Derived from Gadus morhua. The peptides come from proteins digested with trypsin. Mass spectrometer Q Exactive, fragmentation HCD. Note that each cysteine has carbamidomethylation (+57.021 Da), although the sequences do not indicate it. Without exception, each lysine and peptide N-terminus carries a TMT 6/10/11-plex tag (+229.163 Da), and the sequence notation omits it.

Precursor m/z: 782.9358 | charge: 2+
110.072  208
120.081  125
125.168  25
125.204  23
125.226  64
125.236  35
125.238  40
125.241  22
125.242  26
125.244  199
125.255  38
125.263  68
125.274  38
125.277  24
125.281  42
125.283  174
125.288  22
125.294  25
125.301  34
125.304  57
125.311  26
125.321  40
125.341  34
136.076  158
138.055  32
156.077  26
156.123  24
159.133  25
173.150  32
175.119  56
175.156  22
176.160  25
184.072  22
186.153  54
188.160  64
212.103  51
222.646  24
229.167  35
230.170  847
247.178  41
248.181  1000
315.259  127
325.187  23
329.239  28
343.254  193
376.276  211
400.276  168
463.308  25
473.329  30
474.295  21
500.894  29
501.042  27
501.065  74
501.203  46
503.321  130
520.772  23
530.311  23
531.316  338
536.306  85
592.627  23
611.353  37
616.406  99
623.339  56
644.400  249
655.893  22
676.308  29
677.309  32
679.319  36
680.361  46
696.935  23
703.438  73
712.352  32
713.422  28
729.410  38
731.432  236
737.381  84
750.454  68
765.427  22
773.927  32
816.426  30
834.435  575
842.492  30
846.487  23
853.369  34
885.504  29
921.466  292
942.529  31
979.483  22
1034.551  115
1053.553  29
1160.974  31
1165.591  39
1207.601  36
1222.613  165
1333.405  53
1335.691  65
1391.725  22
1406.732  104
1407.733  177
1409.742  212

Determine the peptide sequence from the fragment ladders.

Given a precursor m/z of 782.9358 and a charge of 2+, the neutral mass equals 1563.857 Da.

We read the y series from the C-terminus, starting from water plus a proton (19.018):
y1 376.276: +357.258 = K(+229.16)
y2 536.306: +160.030 = C(+57.02)
y3 623.339: +87.033 = S
y4 680.361: +57.022 = G
y5 737.381: +57.020 = G
y6 834.435: +97.054 = P
y7 921.466: +87.031 = S
y8 1034.551: +113.085 = L/I
y9 1165.591: +131.040 = M
y10 1222.613: +57.022 = G
Mass difference, last y ion to MH+: 342.25 = L/I with the terminal +229.16

b series (read from the N-terminus; start 1.007, a proton):
b1 343.254: +342.247 = L/I with the terminal +229.16
b2 400.276: +57.022 = G
b3 531.316: +131.040 = M
b4 644.400: +113.084 = L/I
b5 731.432: +87.032 = S
b7 885.504: +154.072 = a gap that may be G + P (this step gives no order)
b8 942.529: +57.025 = G
From the last b ion to the whole peptide (MH+, less water): 604.32 = a gap that this step does not resolve

Answer: the peptide is LGMLSPGGSCK, with calculated mass 1563.852 Da. The masses do not tell L from I, so that choice is not read from the ladders.

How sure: 99%
Ion assignments: 212.103 is internal PGG, 230.170 is tag ion, 315.259 is a1, 343.254 is b1, 376.276 is y1, 400.276 is b2, 503.321 is a3, 531.316 is b3, 536.306 is y2, 616.406 is a4, 623.339 is y3, 644.400 is b4, 680.361 is y4, 703.438 is a5, 713.422 is b5-H2O, 731.432 is b5, 737.381 is y5, 773.927 is parent-H2O^2+, 816.426 is y6-H2O, 834.435 is y6, 885.504 is b7, 921.466 is y7, 942.529 is b8, 1034.551 is y8, 1165.591 is y9, 1222.613 is y10